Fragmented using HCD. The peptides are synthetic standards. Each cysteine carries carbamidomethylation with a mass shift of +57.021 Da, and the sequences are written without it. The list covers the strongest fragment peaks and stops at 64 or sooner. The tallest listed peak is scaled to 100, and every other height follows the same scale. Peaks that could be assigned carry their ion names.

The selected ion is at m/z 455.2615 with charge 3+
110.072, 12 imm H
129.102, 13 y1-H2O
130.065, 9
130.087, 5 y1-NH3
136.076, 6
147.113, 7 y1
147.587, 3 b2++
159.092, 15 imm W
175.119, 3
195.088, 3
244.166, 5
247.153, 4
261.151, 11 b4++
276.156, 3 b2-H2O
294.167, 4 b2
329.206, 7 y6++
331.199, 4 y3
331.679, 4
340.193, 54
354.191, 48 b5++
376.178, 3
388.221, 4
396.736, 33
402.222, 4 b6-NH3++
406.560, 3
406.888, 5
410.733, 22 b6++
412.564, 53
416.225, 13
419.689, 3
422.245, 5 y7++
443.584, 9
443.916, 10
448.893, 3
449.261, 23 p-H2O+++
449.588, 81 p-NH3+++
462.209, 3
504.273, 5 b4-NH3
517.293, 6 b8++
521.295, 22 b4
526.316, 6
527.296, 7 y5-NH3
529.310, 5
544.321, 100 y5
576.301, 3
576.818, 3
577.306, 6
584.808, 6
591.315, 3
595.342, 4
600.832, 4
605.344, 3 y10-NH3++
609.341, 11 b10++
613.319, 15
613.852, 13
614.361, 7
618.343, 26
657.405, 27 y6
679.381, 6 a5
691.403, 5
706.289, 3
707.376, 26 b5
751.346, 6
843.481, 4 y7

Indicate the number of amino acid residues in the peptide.
The peptide is 11 residues long.

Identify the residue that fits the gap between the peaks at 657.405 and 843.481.
The gap comes to 186.076. The residue that fits is tryptophan (W), residue mass 186.079.

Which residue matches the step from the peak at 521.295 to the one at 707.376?
It works out to 186.081, which fits tryptophan (W) (residue mass 186.079).

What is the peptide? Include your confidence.
HRLNWLGRPSK
Posterior probability: 0.99

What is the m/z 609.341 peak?
At m/z 609.341 the ion is b10++, which denotes the first 10 residues (HRLNWLGRPS), charge 2+.